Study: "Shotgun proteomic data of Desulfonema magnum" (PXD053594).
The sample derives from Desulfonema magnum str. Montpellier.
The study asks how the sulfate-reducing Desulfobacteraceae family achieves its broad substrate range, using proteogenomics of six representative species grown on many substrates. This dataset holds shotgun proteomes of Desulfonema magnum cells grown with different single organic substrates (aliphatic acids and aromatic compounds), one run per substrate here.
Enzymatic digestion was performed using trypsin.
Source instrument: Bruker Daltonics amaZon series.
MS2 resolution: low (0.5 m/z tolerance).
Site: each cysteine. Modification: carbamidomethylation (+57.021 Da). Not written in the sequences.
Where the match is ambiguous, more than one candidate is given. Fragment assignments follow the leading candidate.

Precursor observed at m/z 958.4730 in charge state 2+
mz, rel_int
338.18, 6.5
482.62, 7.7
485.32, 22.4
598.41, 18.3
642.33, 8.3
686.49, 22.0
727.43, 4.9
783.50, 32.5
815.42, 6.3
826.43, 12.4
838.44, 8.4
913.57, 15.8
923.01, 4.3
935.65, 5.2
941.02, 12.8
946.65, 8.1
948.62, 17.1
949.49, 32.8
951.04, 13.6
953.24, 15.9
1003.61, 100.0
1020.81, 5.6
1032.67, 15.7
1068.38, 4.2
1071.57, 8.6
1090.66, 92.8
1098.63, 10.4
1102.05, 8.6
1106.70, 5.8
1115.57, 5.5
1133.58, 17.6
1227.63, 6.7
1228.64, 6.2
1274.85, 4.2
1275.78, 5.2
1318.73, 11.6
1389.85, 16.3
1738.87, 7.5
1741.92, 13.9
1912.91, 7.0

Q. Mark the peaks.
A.
338.18: y2
485.32: y3
598.41: y4
783.50: y6
946.65: y7
1003.61: y8
1090.66: y9
1274.85: y11
1389.85: y12
642.33: b6
826.43: b8
913.57: b9
1133.58: b11
1318.73: b13
1741.92: b16
686.49: y12-H2O++
1115.57: b11-H2O
949.49: precursor-H2O++

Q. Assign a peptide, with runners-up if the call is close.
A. IQEGVDALSGYGQIFYR
P(correct): 99%

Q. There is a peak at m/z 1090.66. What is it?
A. Peak m/z 1090.66 -> y9: the last 9 residues (SGYGQIFYR), charge 1+.

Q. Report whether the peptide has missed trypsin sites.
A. There are none.

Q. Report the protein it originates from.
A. Propionyl-CoA carboxylase beta chain (pccB, A0A975BR10), residues 137 to 153.